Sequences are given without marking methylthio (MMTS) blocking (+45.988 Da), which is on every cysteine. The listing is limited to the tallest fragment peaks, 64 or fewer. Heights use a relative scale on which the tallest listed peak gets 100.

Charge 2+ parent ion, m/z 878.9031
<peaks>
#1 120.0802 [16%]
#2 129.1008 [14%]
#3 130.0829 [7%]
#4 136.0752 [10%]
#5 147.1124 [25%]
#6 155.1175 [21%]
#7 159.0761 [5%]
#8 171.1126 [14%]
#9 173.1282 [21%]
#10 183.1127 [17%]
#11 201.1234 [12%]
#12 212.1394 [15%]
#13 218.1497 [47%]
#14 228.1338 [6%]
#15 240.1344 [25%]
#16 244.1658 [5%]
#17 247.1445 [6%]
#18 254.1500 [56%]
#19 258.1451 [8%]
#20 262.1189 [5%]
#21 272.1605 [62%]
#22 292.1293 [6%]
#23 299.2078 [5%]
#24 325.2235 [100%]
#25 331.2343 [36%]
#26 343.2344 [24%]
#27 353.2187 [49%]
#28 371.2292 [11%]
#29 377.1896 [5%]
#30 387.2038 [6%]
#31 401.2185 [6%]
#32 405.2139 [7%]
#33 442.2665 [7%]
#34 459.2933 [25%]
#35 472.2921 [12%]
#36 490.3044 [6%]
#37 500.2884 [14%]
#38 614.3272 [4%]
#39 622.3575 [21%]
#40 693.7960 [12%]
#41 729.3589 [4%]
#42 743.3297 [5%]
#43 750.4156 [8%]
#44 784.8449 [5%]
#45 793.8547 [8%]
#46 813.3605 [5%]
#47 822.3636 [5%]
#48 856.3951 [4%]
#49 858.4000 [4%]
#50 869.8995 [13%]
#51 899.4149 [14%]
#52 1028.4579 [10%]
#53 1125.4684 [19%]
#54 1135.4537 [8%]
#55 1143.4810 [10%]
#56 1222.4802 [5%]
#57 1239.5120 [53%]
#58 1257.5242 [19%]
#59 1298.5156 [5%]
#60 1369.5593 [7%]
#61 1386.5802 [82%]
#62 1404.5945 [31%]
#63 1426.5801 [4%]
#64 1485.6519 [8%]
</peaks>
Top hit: LGTVFND[Dehydrated]ECQYQLAK
P(correct): 80%
Lower-ranked matches: none
Peak assignments:
* 120.0802 = immonium F
* 129.1008 = y_1-H2O
* 136.0752 = immonium Y
* 147.1124 = y_1
* 159.0761 = int. GT
* 171.1126 = b_2
* 201.1234 = y_2-NH3
* 218.1497 = y_2
* 240.1344 = int. GTV-H2O
* 244.1658 = a_3
* 247.1445 = int. VF
* 254.1500 = b_3-H2O
* 258.1451 = int. GTV
* 262.1189 = int. FN
* 272.1605 = b_3
* 292.1293 = int. QY
* 331.2343 = y_3
* 343.2344 = a_4
* 353.2187 = b_4-H2O
* 371.2292 = b_4
* 405.2139 = int. YQL
* 442.2665 = y_4-NH3
* 459.2933 = y_4
* 500.2884 = b_5-H2O
* 614.3272 = b_6-H2O
* 622.3575 = y_5
* 693.7960 = y_11++
* 729.3589 = b_7
* 743.3297 = y_12++
* 750.4156 = y_6
* 784.8449 = y_13-H2O++
* 793.8547 = y_13++
* 813.3605 = y_14-H2O++
* 822.3636 = y_14++
* 858.4000 = b_8
* 869.8995 = parent-H2O++
* 899.4149 = y_7
* 1028.4579 = y_8
* 1125.4684 = y_9
* 1135.4537 = b_10
* 1222.4802 = y_10-NH3
* 1239.5120 = y_10
* 1298.5156 = b_11
* 1369.5593 = y_11-NH3
* 1386.5802 = y_11
* 1426.5801 = b_12
* 1485.6519 = y_12

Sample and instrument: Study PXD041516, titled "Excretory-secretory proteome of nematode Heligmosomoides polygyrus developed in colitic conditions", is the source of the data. The biological material was derived from Heligmosomoides polygyrus bakeri. Proteolysis: trypsin. Measured on LTQ Orbitrap Elite.